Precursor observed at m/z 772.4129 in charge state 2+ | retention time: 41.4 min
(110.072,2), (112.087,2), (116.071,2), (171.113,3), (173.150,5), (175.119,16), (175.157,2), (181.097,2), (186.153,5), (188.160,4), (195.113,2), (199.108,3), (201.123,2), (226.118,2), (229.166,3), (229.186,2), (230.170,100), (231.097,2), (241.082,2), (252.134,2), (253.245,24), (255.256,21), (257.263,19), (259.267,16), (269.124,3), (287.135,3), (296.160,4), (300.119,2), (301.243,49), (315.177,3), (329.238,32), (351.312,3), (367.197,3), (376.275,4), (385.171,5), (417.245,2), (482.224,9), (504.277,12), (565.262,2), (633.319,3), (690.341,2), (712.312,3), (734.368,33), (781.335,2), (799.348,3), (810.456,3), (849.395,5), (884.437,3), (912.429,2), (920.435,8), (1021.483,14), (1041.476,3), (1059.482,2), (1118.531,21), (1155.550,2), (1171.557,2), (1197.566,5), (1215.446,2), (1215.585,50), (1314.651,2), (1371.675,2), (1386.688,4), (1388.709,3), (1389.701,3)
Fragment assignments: 175.12 is y1; 417.25 is y3; 504.28 is y4; 633.32 is y5; 734.37 is y6; 849.40 is y7; 920.44 is y8; 1021.48 is y9; 1118.53 is y10; 1215.59 is y11; 329.24 is b1; 810.46 is b6; 287.14 is y2-NH3; 1197.57 is y11-H2O; 301.24 is a1; 171.11 is int. PT-CO; 181.10 is int. PT-H2O; 195.11 is int. PP; 199.11 is int. PT; 201.12 is int. SL; 231.10 is int. TE; 296.16 is int. PPT; 367.20 is int. PPTA; 385.17 is int. PTAD; 482.22 is int. PPTAD; 112.09 is immonium R-NH3; 230.17 is tag ion
Matches: {"[TMT6plex]-VPPTADTESLER": "firm"}
Mods: a TMT 6/10/11-plex tag on the N-terminus
Chemical formula: C63[13C]4H111N16[15N]O24
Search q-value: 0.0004
Precursor neutral mass: 1542.811 Da

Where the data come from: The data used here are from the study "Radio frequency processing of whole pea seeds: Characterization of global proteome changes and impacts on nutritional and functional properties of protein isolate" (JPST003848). The material is from Lathyrus oleraceus subsp. oleraceus. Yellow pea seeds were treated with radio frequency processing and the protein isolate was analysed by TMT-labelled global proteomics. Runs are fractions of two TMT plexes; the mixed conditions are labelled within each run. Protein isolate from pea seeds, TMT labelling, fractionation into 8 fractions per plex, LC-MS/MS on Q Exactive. Conditions of this sample: material: seed protein isolate. Proteins were cut into peptides with trypsin. Instrument | Q Exactive.